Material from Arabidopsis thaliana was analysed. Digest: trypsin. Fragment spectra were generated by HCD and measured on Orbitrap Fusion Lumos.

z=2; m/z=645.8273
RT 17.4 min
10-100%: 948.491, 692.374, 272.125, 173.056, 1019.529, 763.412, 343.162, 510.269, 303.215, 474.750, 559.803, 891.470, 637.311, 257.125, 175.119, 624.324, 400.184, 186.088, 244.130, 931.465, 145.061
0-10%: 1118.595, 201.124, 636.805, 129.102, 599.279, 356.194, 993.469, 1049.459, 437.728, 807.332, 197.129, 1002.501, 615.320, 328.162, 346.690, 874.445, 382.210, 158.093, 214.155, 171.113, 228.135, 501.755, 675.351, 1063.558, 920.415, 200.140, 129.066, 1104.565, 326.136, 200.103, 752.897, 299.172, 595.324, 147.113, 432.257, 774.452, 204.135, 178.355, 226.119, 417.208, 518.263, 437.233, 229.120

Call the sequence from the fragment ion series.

Converting the precursor at m/z 645.8273 (2+) to neutral mass gives 1289.640 Da.

y-ion series, C-terminus onward, starting at 19.018 (water plus a proton):
y1 175.119: +156.101 = R
y2 303.215: +128.096 = K
y3 432.257: +129.042 = E
y4 595.324: +163.067 = Y
y5 692.374: +97.050 = P
y6 763.412: +71.038 = A
y7 891.470: +128.058 = Q
y8 948.491: +57.021 = G
y9 1019.529: +71.038 = A
y10 1118.595: +99.066 = V
Final y -> MH+: 172.05 = possibly D + G

b fragments, read from the N-terminus, starting with one proton (1.007):
b(n) 173.056: +172.049 = possibly D + G
b(n) 272.125: +99.069 = V
b(n) 343.162: +71.037 = A
b(n) 400.184: +57.022 = G
b(n) 599.279: +199.095 = possibly A + Q

That gives [gap 172.049]VAGQAPYEKR; these steps do not settle the rest.

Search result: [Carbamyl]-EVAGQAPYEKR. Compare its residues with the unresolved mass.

172.049: [Carbamyl]-E, 172.048 by calculation
Its calculated mass is 1289.636 Da, and the precursor gives 1289.640.

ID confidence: strong, 90%
Assigned peaks:
m/z 948.491: y8
m/z 692.374: y5
m/z 272.125: b2
m/z 173.056: b1
m/z 1019.529: y9
m/z 763.412: y6
m/z 343.162: b3
m/z 510.269: y9(2+)
m/z 303.215: y2
m/z 474.750: y8(2+)
m/z 559.803: y10(2+)
m/z 891.470: y7
m/z 637.311: prec-NH3(2+)
m/z 257.125: int(AGQ)
m/z 175.119: y1
m/z 400.184: b4
m/z 186.088: int(GQ)
m/z 244.130: a2
m/z 931.465: y8-NH3
m/z 145.061: a1
m/z 1118.595: y10
m/z 599.279: b6
m/z 356.194: int(VAGQ)
m/z 437.728: y7-NH3(2+)
m/z 1002.501: y9-NH3
m/z 328.162: int(AGQA)
m/z 346.690: y5(2+)
m/z 874.445: y7-NH3
m/z 382.210: y6(2+)
m/z 158.093: y1-NH3
m/z 171.113: int(VA)
m/z 228.135: int(VAG)
m/z 501.755: y9-NH3(2+)
m/z 675.351: y5-NH3
m/z 129.066: int(AG)
m/z 200.103: int(QA)
m/z 595.324: y4
m/z 432.257: y3
m/z 518.263: int(PYEK)
m/z 437.233: y7-H2O(2+)